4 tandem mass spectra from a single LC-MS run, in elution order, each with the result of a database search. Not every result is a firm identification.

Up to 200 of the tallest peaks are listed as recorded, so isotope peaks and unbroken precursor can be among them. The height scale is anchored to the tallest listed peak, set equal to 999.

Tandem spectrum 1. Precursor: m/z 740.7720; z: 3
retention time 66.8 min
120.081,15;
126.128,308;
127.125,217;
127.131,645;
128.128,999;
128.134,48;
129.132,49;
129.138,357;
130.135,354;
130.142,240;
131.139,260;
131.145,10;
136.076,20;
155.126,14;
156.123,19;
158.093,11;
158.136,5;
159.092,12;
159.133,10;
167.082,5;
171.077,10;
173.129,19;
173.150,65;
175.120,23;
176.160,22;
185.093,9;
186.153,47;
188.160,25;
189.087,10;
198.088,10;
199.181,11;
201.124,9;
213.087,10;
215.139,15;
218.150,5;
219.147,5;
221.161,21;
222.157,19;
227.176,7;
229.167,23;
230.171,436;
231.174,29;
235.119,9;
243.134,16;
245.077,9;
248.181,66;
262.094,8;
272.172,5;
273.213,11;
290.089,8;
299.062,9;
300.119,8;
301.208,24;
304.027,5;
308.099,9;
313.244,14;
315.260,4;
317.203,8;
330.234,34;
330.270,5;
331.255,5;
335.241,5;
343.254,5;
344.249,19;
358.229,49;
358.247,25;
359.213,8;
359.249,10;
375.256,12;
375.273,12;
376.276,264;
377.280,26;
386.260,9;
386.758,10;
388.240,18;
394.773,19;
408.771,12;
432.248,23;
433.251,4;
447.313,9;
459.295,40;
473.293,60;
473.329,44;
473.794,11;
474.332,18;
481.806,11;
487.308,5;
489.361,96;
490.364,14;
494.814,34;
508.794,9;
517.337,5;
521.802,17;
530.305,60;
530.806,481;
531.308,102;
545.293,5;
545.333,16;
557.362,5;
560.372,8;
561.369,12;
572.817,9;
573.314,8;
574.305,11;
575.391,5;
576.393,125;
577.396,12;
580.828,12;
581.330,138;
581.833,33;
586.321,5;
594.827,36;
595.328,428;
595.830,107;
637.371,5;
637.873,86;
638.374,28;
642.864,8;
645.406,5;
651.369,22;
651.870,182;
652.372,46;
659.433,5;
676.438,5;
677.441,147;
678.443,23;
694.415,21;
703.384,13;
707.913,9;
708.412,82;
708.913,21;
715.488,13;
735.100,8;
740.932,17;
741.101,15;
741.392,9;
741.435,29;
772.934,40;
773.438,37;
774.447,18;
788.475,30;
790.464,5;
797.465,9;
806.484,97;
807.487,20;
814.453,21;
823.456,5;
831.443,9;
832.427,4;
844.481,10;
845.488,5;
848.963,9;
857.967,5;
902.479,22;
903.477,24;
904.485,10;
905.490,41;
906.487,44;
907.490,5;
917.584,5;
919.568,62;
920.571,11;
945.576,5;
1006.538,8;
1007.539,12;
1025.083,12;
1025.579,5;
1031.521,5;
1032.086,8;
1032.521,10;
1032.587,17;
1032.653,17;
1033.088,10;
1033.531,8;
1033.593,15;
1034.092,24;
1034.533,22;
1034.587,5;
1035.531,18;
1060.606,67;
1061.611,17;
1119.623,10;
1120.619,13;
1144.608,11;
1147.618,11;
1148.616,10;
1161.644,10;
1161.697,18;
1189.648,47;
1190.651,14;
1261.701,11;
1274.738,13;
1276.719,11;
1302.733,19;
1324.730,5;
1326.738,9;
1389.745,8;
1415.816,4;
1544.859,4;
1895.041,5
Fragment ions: 376.276 is y1+ +K[TMT6plex]; 489.361 is y2+ +L; 576.393 is y3+ +S; 917.584 is y6+ +LEV; 459.295 is y6++; 1274.738 is y9+ +DEL; 637.873 is y9++; 358.229 is b1+ +[TMT6plex]-Q; 715.488 is b2+ +K[TMT6plex]; 358.247 is b2++; 408.771 is b3++ +T; 945.576 is b4+ +E; 473.293 is b4++; 1060.606 is b5+ +D; 530.806 is b5++; 1189.648 is b6+ +E; 595.328 is b6++; 1302.733 is b7+ +L; 651.870 is b7++; 1415.816 is b8+ +L; 708.412 is b8++; 1544.859 is b9+ +E; 772.934 is b9++; 521.802 is b5-H2O++; 586.321 is b6-H2O++; 642.864 is b7-H2O++; 330.234 is a1+; 173.129 is int. SL-CO; 199.181 is int. LL-CO; 201.124 is int. SL; 215.139 is int. EL-CO; 227.176 is int. LL; 243.134 is int. EL; 245.077 is int. ED; 703.384 is int. K[TMT6plex]TED; 230.171 is whole tag; 126.128 is reporter; 127.125 is reporter; 127.131 is reporter; 128.128 is reporter; 128.134 is reporter; 129.132 is reporter; 129.138 is reporter; 130.135 is reporter; 130.142 is reporter; 131.139 is reporter; 131.145 is reporter; 231.174 is whole tag 13C; 377.280 is y1+ 13C; 473.794 is b4++ 13C; 490.364 is y2+ 13C; 531.308 is b5++ 13C; 577.396 is y3+ 13C; 595.830 is b6++ 13C; 638.374 is y9++ 13C; 652.372 is b7++ 13C; 708.913 is b8++ 13C; 773.438 is b9++ 13C; 1061.611 is b5+ 13C; 1190.651 is b6+ 13C
Best candidate: [TMT6plex]-QK[TMT6plex]TEDELLEVSLK[TMT6plex] with an M+1 precursor [0.99]
Intensity explained: 74%
Bonds covered: 12 of 12
Protein's organism: Mus musculus
Stretches of unproven order: none

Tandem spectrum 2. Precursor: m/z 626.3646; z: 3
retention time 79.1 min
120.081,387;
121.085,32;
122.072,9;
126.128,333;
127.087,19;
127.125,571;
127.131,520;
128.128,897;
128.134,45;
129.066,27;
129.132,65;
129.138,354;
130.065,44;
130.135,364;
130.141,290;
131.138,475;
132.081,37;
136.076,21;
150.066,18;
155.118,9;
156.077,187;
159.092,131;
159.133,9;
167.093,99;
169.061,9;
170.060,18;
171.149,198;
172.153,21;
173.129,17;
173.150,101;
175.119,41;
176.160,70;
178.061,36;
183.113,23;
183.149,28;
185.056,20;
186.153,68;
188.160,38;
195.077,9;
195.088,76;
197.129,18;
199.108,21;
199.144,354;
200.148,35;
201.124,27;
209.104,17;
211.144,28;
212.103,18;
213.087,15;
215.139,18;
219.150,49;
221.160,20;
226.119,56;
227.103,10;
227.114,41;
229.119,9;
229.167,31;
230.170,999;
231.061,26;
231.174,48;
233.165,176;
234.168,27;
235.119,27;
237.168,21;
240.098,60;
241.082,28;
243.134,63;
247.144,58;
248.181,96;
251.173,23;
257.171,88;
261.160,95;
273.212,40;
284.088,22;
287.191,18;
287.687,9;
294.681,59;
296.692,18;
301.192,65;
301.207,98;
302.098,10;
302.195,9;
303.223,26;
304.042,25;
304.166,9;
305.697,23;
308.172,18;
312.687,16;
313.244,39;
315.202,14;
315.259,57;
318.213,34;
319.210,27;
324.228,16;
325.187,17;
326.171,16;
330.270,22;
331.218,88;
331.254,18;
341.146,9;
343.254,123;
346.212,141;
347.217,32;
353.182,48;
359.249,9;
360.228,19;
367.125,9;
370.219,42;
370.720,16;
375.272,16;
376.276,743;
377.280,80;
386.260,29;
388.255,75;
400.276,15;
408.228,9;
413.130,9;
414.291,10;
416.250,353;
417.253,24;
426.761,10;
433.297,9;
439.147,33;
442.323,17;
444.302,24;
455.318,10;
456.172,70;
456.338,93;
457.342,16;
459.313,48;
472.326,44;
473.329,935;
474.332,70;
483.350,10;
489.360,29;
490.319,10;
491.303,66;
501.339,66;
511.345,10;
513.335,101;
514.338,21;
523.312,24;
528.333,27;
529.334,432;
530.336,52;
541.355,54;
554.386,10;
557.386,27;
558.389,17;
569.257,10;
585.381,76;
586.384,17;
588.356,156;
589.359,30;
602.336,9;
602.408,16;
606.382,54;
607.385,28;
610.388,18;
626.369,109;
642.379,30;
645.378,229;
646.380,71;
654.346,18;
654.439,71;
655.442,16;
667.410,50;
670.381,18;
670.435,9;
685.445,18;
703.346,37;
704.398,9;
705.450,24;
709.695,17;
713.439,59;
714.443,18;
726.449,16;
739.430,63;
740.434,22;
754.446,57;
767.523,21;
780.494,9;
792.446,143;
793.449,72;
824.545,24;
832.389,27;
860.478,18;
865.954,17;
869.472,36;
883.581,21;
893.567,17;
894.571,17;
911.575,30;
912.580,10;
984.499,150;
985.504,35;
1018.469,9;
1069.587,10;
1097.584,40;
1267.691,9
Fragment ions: 376.276 is y1+ +K[TMT6plex]; 473.329 is y2+ +P; 237.168 is y2++; 610.388 is y3+ +H; 305.697 is y3++; 667.410 is y4+ +G; 780.494 is y5+ +L; 416.250 is b1+ +[TMT6plex]-W; 529.334 is b2+ +L; 754.446 is b4+ +PQ; 869.472 is b5+ +N[Deamidated]; 984.499 is b6+ +D; 1097.584 is b7+ +L; 1267.691 is b9+ +LG; 359.249 is y1-NH3+; 455.318 is y2-H2O+; 388.255 is a1+; 501.339 is a2+; 726.449 is a4+; 1069.587 is a7+; 308.172 is int. LGH; 341.146 is int. PQN[Deamidated]; 456.172 is int. PQN[Deamidated]D; 569.257 is int. PQN[Deamidated]DL; 159.092 is imm(W); 230.170 is whole tag; 126.128 is reporter; 127.125 is reporter; 127.131 is reporter; 128.128 is reporter; 128.134 is reporter; 129.132 is reporter; 129.138 is reporter; 130.135 is reporter; 130.141 is reporter; 131.138 is reporter; 231.174 is whole tag 13C; 377.280 is y1+ 13C; 417.253 is b1+ 13C; 474.332 is y2+ 13C; 530.336 is b2+ 13C; 985.504 is b6+ 13C
Best candidate: [TMT6plex]-WLPQN[Deamidated]DLLGHPK[TMT6plex] [0.50]; else [TMT6plex]-WIPQN[Deamidated]DLLGHPK[TMT6plex] [0.50]
These differ only by I and L, which have the same mass.

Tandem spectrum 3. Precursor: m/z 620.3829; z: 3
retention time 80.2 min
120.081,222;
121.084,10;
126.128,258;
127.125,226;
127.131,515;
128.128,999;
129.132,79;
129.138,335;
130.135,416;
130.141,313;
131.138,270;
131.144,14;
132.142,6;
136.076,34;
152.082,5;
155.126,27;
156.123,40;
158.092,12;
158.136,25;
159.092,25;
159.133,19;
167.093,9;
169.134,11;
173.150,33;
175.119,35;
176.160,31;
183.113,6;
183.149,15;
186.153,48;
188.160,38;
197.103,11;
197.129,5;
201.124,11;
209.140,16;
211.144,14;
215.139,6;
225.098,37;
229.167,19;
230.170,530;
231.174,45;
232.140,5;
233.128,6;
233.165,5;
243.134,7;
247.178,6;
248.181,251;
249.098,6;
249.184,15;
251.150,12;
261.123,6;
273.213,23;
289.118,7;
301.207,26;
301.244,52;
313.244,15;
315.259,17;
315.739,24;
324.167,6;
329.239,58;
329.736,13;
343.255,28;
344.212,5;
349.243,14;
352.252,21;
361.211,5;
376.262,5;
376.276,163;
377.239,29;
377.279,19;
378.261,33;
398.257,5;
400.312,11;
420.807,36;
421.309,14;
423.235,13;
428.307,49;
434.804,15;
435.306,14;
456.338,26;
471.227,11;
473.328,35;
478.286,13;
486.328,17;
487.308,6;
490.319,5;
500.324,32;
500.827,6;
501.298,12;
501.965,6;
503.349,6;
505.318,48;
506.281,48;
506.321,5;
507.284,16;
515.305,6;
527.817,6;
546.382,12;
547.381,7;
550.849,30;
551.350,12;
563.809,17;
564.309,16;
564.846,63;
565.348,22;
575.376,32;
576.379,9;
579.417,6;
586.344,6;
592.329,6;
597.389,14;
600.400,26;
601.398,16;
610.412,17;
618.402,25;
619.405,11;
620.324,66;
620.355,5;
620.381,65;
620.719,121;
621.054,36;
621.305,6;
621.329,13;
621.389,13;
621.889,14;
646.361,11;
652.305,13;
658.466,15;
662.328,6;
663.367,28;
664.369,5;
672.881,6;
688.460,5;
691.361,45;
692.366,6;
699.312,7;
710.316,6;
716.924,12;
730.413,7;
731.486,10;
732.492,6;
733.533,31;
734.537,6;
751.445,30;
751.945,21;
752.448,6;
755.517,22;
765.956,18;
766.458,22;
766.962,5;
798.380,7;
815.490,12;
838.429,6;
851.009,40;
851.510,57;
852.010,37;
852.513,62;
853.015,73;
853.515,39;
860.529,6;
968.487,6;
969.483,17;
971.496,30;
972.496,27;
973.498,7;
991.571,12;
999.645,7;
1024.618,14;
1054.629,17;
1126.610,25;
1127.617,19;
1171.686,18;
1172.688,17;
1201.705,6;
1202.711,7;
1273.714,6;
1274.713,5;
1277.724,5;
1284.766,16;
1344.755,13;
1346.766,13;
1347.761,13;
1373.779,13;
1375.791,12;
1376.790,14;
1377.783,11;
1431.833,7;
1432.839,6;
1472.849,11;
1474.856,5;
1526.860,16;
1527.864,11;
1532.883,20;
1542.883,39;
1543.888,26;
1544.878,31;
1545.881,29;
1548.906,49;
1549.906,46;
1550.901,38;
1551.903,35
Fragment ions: 376.276 is y1+ +K[TMT6plex]; 733.533 is y2+ +K[TMT6plex]; 1024.618 is y5+ +GPD[Cation:Na]; 1171.686 is y6+ +F; 586.344 is y6++; 1284.766 is y7+ +I; 1431.833 is y8+ +F; 765.956 is y9++ +V; 329.239 is b1+ +[TMT6plex]-V; 428.307 is b2+ +V; 575.376 is b3+ +F; 688.460 is b4+ +I; 1126.610 is b8+; 301.244 is a1+; 400.312 is a2+; 620.381 is prec+++; 592.329 is int. PD[Cation:Na]K[TMT6plex]; 120.081 is imm(F); 230.170 is whole tag; 126.128 is reporter; 127.125 is reporter; 127.131 is reporter; 128.128 is reporter; 129.132 is reporter; 129.138 is reporter; 130.135 is reporter; 130.141 is reporter; 131.138 is reporter; 131.144 is reporter; 121.084 is imm(F) 13C; 132.142 is reporter 13C; 231.174 is whole tag 13C; 377.279 is y1+ 13C; 576.379 is b3+ 13C; 620.719 is prec+++ 13C; 621.054 is prec+++ 13C2; 621.389 is prec+++ 13C3; 734.537 is y2+ 13C; 766.458 is y9++ 13C; 766.962 is y9++ 13C2; 1127.617 is b8+ 13C; 1172.688 is y6+ 13C; 1432.839 is y8+ 13C
Best candidate: [TMT6plex]-VVFIFGPDK[TMT6plex]K[TMT6plex], carrying a sodium ion in place of a proton (+21.982 Da) at an undetermined site [0.75]

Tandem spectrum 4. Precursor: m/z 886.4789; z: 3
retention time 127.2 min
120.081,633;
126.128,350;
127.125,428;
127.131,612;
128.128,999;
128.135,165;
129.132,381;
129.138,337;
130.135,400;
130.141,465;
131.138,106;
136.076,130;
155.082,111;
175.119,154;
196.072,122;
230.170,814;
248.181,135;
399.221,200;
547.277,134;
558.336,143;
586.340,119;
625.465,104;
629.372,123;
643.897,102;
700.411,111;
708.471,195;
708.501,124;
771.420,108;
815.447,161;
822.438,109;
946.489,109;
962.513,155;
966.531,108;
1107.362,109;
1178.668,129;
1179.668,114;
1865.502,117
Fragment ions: 175.119 is y1+ +R; 558.336 is y6+; 629.372 is y7+ +A; 700.411 is y8+ +A; 1178.668 is y12+; 586.340 is b4+; 815.447 is b7+ +AGT; 962.513 is b8+ +F; 120.081 is imm(F); 230.170 is whole tag; 126.128 is reporter; 127.125 is reporter; 127.131 is reporter; 128.128 is reporter; 128.135 is reporter; 129.132 is reporter; 129.138 is reporter; 130.135 is reporter; 130.141 is reporter; 131.138 is reporter; 1179.668 is y12+ 13C
Best candidate: [TMT6plex]-GLGEAGTFLGC[Carbamidomethyl]SVFFAIAAAVAAAR with an M+1 precursor [0.90]
Intensity explained: 77%
Bonds covered: 8 of 24
Protein's organism: Mus musculus
Stretches of unproven order: G1-E4, A5-T7, L9-V13, F14-I17, A20-A24

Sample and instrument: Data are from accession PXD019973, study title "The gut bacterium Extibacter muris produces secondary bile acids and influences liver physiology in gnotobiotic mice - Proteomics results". The sample was prepared from Mus musculus. Liver lysed in urea/CHAPS buffer, desalted, TMT-10-plex labelled; nano-UPLC (C18, 150 min gradient) on Q Exactive HF; search against mouse UniProt in ProteomeDiscoverer 2.2. Conditions of this sample: material: liver. Cleaved with trypsin. MS instrument: Q Exactive HF.